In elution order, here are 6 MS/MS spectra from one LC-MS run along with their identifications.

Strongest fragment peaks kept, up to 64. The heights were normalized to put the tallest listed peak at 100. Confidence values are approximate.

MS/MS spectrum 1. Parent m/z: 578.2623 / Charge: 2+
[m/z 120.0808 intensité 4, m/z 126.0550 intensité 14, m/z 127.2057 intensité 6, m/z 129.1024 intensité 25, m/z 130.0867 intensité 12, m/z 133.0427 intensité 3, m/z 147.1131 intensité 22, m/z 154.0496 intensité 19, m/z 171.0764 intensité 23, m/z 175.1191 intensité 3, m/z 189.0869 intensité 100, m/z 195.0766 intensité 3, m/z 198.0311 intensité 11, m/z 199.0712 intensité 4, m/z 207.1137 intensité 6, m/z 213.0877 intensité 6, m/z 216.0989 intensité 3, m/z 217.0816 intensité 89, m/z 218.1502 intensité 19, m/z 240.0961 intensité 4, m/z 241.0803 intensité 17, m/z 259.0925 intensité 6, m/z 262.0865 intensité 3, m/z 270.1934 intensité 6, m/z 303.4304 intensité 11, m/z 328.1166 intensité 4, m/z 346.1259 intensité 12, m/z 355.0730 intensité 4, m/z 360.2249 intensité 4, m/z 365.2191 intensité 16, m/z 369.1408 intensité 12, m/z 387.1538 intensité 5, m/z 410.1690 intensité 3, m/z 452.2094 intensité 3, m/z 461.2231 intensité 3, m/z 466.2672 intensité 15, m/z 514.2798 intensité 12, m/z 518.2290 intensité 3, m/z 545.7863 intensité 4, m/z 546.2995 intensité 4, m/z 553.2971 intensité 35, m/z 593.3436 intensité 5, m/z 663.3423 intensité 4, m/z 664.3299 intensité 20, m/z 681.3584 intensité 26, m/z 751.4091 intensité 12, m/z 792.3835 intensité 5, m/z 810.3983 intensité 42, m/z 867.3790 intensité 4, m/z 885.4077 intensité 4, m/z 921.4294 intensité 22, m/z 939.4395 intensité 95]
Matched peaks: 120.08 imm F, 129.10 y1-H2O, 130.09 y1-NH3, 147.11 y1, 189.09 a2, 199.07 b2-H2O, 216.10 internal QS, 217.08 b2, 218.15 y2, 241.08 internal EE-H2O, 259.09 internal EE, 328.12 b3-H2O, 346.13 b3, 365.22 y3, 369.14 internal EEQ-H2O, 387.15 internal EEQ, 461.22 y8-H2O++, 466.27 y4, 553.30 y5, 663.34 y6-H2O, 664.33 y6-NH3, 681.36 y6, 792.38 y7-H2O, 810.40 y7, 921.43 y8-H2O, 939.44 y8
Leading candidate: SEEEQSTFAK
Estimated probability: 99%
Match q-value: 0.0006
Source protein: Hypoxia up-regulated protein 1 (Hyou1, A0A2B4SVS9)
Position in protein: 1081-1090
Stretches of unproven order: S1-E2

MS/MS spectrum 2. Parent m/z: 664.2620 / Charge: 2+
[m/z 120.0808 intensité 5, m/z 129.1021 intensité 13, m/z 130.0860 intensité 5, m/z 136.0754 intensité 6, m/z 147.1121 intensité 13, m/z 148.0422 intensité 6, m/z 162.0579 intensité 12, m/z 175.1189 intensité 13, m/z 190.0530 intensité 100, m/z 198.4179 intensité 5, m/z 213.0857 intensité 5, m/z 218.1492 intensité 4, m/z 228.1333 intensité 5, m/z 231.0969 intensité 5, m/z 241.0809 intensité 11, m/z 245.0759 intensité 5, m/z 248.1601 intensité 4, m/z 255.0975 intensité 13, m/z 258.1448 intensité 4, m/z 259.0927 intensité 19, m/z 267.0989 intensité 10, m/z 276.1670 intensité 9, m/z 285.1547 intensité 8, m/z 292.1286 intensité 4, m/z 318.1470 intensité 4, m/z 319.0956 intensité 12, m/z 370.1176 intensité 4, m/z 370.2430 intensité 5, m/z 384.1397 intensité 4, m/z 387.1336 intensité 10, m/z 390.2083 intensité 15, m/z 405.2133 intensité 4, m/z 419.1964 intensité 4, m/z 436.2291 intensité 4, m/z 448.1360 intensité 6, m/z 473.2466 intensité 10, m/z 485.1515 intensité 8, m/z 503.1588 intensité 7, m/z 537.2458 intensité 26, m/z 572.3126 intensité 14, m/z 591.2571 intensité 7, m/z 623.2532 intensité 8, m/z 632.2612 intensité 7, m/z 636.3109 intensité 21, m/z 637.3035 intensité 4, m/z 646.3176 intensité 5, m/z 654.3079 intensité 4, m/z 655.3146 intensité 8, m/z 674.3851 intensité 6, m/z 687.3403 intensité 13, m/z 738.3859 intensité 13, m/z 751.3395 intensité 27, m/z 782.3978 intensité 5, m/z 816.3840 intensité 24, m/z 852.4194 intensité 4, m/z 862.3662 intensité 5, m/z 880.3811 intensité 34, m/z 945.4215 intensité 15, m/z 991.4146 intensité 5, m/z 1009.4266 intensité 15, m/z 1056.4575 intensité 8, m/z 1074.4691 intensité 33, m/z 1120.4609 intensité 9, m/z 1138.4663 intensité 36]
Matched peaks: 162.06 a1, 175.12 y1, 190.05 b1, 231.10 internal EE-CO, 241.08 internal EE-H2O, 245.08 internal ED, 255.10 b2-CH4SO, 259.09 internal EE, 276.17 y2, 319.10 b2, 384.14 b3-CH4SO, 390.21 y3, 448.14 b3, 473.25 y4-CH4SO, 503.16 internal EEED, 537.25 y4, 572.31 y5-CH4SO, 632.26 p-CH4SO++, 636.31 y5, 687.34 y6-CH4SO, 751.34 y6, 816.38 y7-CH4SO, 862.37 y7-H2O, 880.38 y7, 945.42 y8-CH4SO, 991.41 y8-H2O, 1009.43 y8, 1074.47 y9-CH4SO, 1120.46 y9-H2O, 1138.47 y9
Leading candidate: [Acetyl]-M[Oxidation]EEEDVM[Oxidation]NTR
Estimated probability: 99%
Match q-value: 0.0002
Source protein: Cytokine receptor-like factor 3 (crlf3, A0A2B4SQA7)
Position in protein: 1-10
Stretches of unproven order: none

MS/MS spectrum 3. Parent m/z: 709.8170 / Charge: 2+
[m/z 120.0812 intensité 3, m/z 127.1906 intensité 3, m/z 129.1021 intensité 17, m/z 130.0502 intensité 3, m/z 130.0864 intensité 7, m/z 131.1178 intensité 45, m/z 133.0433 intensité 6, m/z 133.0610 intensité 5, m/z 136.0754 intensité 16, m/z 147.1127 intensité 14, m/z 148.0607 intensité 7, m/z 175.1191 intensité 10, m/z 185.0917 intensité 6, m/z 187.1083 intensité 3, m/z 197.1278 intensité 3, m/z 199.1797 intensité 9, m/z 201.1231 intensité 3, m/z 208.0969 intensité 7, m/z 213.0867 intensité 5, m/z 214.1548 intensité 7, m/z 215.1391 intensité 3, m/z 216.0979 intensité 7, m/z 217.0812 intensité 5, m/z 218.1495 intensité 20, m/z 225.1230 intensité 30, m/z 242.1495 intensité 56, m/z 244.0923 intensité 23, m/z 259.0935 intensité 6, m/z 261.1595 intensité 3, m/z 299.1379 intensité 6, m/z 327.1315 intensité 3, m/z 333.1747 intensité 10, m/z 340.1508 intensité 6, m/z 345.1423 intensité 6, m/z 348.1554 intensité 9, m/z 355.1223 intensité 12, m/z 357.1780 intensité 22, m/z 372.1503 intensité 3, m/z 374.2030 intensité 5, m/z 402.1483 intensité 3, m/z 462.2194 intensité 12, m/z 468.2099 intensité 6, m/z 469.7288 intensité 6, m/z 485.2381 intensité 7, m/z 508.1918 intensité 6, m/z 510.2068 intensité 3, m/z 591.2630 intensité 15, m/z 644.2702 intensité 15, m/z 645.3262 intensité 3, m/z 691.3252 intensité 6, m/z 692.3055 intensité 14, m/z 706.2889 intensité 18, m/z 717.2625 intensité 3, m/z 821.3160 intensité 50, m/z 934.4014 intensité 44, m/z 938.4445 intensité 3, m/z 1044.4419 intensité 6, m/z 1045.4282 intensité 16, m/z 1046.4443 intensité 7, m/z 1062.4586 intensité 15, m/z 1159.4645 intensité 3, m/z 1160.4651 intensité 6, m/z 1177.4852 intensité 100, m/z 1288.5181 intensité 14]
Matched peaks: 129.10 y1-H2O, 130.09 y1-NH3, 147.11 y1, 201.12 y2-NH3, 214.15 a2, 216.10 internal QD-CO, 218.15 y2, 225.12 b2-NH3, 242.15 b2, 244.09 internal QD, 259.09 internal EE, 333.17 y3, 340.15 b3-NH3, 357.18 b3, 372.15 internal QDQ, 462.22 y4, 468.21 b4-NH3, 485.24 b4, 591.26 y5, 644.27 y11-H2O++, 706.29 y6, 821.32 y7, 934.40 y8, 1044.44 y9-H2O, 1045.43 y9-NH3, 1062.46 y9, 1159.46 y10-H2O, 1160.47 y10-NH3, 1177.49 y10, 1288.52 y11-NH3
Leading candidate: LQDQLDDEEDAK
Estimated probability: 99%
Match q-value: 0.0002
Source protein: Myosin-10 (Myh10, A0A2B4SU04)
Position in protein: 1403-1414
Stretches of unproven order: L1-Q2

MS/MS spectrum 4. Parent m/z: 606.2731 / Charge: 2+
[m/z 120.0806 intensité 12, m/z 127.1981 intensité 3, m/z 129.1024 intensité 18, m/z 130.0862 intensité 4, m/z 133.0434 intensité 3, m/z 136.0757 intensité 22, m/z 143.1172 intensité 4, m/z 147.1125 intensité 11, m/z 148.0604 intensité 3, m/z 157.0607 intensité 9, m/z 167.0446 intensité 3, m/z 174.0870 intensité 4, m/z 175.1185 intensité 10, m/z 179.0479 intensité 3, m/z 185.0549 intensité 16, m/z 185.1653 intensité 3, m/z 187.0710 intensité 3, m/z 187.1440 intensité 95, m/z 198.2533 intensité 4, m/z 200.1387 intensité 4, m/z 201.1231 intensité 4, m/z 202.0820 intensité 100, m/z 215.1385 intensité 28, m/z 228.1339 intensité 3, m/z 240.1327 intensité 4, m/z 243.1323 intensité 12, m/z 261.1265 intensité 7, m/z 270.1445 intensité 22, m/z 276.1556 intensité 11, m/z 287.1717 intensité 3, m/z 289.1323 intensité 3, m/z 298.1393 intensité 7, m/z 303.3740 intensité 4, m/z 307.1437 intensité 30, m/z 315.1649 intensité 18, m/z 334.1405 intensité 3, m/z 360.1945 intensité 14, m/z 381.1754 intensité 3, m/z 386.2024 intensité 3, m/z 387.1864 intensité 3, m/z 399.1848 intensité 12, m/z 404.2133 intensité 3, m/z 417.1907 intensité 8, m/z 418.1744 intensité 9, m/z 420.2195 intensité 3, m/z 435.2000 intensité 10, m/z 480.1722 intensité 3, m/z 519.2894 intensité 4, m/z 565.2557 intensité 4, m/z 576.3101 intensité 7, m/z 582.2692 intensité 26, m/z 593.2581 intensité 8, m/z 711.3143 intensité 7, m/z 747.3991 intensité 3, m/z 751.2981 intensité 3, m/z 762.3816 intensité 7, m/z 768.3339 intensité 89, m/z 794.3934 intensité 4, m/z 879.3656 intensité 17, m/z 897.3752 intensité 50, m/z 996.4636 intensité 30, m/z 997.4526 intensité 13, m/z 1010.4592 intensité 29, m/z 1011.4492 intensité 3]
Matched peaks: 120.08 imm F, 129.10 y1-H2O, 130.09 y1-NH3, 133.04 imm C(cam), 147.11 y1, 174.09 a2, 185.05 b2-NH3, 187.07 internal EG, 200.14 internal NL-CO, 202.08 b2, 215.14 internal LE-CO, 228.13 internal NL, 243.13 internal LE, 287.17 a3, 289.13 y2-H2O, 298.14 b3-NH3, 307.14 y2, 315.16 b3, 334.14 internal GEF, 417.19 y3-H2O, 418.17 y3-NH3, 435.20 y3, 582.27 y4, 711.31 y5, 768.33 y6, 879.37 y7-H2O, 897.38 y7, 1010.46 y8
Leading candidate: SNLEGEFQC[Carbamidomethyl]K
Estimated probability: 99%
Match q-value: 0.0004
Source protein: FERM domain-containing protein 5 (Frmd5, A0A2B4SF87)
Position in protein: 8-17
Stretches of unproven order: S1-N2

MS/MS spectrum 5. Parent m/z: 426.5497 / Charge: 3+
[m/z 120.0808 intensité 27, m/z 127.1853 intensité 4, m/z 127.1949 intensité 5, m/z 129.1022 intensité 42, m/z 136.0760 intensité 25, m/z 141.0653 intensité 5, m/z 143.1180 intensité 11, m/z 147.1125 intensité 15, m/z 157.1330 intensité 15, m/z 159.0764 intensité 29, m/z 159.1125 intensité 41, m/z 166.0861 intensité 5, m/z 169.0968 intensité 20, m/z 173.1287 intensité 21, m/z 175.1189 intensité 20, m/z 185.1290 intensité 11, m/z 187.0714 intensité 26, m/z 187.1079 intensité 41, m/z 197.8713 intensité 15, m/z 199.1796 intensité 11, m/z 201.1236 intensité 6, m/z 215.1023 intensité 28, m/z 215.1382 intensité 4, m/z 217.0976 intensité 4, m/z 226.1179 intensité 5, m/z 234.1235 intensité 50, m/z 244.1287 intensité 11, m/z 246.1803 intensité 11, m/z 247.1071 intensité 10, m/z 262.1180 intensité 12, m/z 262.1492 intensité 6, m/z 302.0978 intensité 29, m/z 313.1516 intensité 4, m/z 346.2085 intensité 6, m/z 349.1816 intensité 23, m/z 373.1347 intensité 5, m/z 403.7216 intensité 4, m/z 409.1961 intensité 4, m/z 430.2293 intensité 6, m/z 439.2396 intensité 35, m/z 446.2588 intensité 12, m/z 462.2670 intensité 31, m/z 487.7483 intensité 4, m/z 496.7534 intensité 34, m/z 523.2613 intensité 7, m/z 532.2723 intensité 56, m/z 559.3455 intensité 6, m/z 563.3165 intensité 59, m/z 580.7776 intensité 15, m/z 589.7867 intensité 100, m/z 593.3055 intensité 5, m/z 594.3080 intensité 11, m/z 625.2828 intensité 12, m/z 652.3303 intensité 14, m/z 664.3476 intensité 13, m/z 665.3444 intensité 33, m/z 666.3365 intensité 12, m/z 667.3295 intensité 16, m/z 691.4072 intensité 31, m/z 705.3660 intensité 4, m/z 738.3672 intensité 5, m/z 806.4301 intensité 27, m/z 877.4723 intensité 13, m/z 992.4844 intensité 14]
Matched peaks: 159.08 internal DA-CO, 173.13 internal LS-CO, 175.12 y1, 187.07 internal DA, 187.11 a2, 201.12 internal LS, 215.10 b2, 215.14 internal TL, 244.13 internal DK, 262.15 y2, 302.10 internal DAD, 346.21 y6++, 349.18 y3, 373.13 internal DADA, 403.72 y7++, 439.24 y8++, 462.27 y4, 487.75 y9-H2O++, 496.75 y9++, 523.26 y10-H2O++, 532.27 y10++, 563.32 y5, 580.78 y11-H2O++, 589.79 y11++, 691.41 y6, 806.43 y7, 877.47 y8
Leading candidate: VDADADKTLSSR
Estimated probability: 99%
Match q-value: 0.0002
Source protein: protein disulfide-isomerase (PDIL2-1, A0A2B4T1J6)
Position in protein: 76-87
Stretches of unproven order: none

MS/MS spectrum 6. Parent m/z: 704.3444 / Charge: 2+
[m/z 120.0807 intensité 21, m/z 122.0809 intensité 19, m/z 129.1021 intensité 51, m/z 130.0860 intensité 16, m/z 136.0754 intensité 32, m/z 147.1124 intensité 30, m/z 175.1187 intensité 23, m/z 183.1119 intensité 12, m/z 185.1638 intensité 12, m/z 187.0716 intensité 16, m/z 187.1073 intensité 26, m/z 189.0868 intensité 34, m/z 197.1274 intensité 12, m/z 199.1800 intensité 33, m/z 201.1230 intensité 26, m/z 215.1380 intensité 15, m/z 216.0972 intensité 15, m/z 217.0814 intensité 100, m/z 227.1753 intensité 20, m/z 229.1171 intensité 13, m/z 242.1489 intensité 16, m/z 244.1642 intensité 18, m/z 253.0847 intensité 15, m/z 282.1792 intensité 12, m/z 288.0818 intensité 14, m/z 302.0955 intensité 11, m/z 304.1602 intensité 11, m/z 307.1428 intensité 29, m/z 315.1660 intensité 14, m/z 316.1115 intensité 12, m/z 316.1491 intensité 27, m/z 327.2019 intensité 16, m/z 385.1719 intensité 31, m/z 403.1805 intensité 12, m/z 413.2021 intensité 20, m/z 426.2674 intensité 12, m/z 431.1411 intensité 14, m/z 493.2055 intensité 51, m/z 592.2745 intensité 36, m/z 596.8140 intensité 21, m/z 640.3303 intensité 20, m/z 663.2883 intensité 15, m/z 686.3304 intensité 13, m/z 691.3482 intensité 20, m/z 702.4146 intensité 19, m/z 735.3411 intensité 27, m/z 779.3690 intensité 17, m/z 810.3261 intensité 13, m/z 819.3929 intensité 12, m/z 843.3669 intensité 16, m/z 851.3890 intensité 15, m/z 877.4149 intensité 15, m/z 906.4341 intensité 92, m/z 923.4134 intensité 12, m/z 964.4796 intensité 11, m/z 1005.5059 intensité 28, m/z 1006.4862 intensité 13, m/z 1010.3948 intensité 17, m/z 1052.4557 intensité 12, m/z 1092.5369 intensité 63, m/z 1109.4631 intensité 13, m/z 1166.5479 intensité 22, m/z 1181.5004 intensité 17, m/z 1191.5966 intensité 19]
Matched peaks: 129.10 y1-H2O, 130.09 y1-NH3, 147.11 y1, 199.18 a2, 227.18 b2, 663.29 y6, 810.33 y7, 923.41 y8, 1052.46 y9, 1181.50 y10
Leading candidate: LLEEIM[Oxidation]GESENK
Estimated probability: 90%
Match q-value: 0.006
Source protein: RNA helicase (Ddx5, A0A2B4SLQ2)
Position in protein: 355-366
Stretches of unproven order: G7-N11

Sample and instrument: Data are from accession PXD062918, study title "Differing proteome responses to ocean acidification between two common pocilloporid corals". Source organism: Stylophora pistillata. The study asks how two pocilloporid corals, Stylophora pistillata and Pocillopora damicornis, adjust their proteomes to ocean acidification. Colonies were kept for about two months in seawater at control (~480 ppm), moderate (~940 ppm) or high (~2800 ppm) pCO2, and whole-body tissue was analysed by label-free quantitative proteomics with three or more replicates per species and treatment. Tissue lysed in 5% SDS buffer with grinding and sonication, reduced (DTT), alkylated (IAA), ethanol-precipitated, digested with trypsin, C18 SPE desalted; label-free LC-MS/MS on Q Exactive HF (P. damicornis) and Orbitrap Fusion Lumos. Experimental condition: material: whole body tissue; treatment: seawater pCO2 ~480 ppm (control); time: 62 days; medium: seawater at 28 C; method: Q Exactive HF, label-free. Proteolytic enzyme: trypsin. Fragmentation was done with HCD.